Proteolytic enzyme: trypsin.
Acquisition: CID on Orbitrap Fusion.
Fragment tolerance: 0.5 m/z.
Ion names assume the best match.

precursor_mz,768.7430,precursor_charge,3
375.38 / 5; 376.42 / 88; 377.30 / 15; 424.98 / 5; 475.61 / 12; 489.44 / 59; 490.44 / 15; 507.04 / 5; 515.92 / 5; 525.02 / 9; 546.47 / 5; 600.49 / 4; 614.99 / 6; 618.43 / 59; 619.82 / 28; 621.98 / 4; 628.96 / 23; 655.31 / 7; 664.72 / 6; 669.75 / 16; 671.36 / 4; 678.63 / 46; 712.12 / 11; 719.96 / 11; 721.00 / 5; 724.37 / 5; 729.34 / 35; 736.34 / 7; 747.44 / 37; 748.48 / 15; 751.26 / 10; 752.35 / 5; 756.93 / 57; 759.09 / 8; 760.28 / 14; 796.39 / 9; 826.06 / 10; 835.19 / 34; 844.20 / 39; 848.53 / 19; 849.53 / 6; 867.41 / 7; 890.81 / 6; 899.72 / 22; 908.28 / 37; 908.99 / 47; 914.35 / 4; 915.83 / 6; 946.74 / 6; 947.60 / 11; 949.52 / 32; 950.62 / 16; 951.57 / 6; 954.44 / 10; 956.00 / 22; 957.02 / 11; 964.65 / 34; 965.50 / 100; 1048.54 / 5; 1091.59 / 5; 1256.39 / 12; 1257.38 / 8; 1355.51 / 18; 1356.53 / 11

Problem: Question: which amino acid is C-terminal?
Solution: It is lysine (K).

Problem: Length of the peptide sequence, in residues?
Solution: Residue count: 19.

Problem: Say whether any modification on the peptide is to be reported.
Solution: Yes, the peptide is modified: a TMT 6/10/11-plex tag on K19.

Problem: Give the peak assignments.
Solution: 376.42 [y1+ +K[+229.1629]]; 489.44 [y2+ +L]; 618.43 [y3+ +E]; 747.44 [y4+ +E]; 848.53 [y5+ +T]; 424.98 [y5++]; 949.52 [y6+ +T]; 475.61 [y6++]; 1048.54 [y7+ +V]; 525.02 [y7++]; 914.35 [b8+]; 628.96 [b12++]; 1355.51 [b13+ +V]; 678.63 [b13++]; 729.34 [b14++ +T]; 844.20 [b16++ +TE]; 908.28 [b17++ +E]; 600.49 [y3-H2O+]; 954.44 [b9-NH3+]; 619.82 [b12-H2O++]; 719.96 [b14-H2O++]; 835.19 [b16-H2O++]; 899.72 [b17-H2O++]; 956.00 [b18-H2O++]; 669.75 [b13-H2O++ or b13-NH3++]; 377.30 [y1+ iso1]; 490.44 [y2+ iso1]; 748.48 [y4+ iso1]; 849.53 [y5+ iso1]; 950.62 [y6+ iso1]; 1356.53 [b13+ iso1]

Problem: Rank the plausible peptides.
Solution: IVDRIDSDGDGLVTTEELK[+229.1629] (prob. 0.99)

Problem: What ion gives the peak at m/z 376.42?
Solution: Ion: y1+. m/z: 376.42. Corresponds to the last residue (K), charge 1+.

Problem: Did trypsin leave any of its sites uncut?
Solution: 1 in total, after R4.

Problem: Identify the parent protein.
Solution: Reticulocalbin-1 (Rcn1, Q05186), residues 81 to 99.

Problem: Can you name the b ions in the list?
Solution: b8, b12, b13, b14, b16 and b17.